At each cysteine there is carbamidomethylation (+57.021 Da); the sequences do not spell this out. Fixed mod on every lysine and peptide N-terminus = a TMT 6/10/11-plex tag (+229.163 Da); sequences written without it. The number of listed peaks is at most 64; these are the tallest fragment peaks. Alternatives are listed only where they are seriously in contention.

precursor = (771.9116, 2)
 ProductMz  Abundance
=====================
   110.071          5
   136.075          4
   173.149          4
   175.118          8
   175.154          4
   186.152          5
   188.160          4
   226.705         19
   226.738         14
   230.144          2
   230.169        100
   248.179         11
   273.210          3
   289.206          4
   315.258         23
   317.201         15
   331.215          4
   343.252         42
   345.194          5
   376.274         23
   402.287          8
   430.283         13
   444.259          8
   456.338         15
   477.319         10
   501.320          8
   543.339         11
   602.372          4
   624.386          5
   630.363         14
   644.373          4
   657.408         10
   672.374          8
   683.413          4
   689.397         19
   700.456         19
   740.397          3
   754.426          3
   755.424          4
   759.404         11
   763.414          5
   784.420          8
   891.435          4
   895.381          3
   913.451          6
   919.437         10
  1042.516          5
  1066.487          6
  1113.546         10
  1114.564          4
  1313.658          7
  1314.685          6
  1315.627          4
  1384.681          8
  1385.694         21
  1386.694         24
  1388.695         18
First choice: SIAEECFTK
Confidence in the match: tentative, 50%
Other candidates: SLAEECFTK (tentative, 50%)
Marked peaks (first sequence): y1 (376.274) | y2 (477.319) | y3 (624.386) | y4 (784.420) | y5 (913.451) | y6 (1042.516) | y7 (1113.546) | b1 (317.201) | b2 (430.283) | b3 (501.320) | b4 (630.363) | b5 (759.404) | b6 (919.437) | b7 (1066.487) | a1 (289.206) | a2 (402.287) | a4 (602.372) | a6 (891.435) | tag ion (230.169) | y7 isotope (1114.564)

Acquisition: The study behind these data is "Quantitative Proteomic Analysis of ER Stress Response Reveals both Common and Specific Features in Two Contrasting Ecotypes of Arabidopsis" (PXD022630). This one is from Arabidopsis thaliana. Whole 9-day-old seedlings treated 12 h with 5 µg/mL tunicamycin or untreated; urea lysis, TCA precipitation, trypsin digestion, TMT labelling, high-pH reverse-phase fractionation, nanoLC-MS/MS on Q Exactive Plus. The digestion used trypsin. Dissociation method: HCD.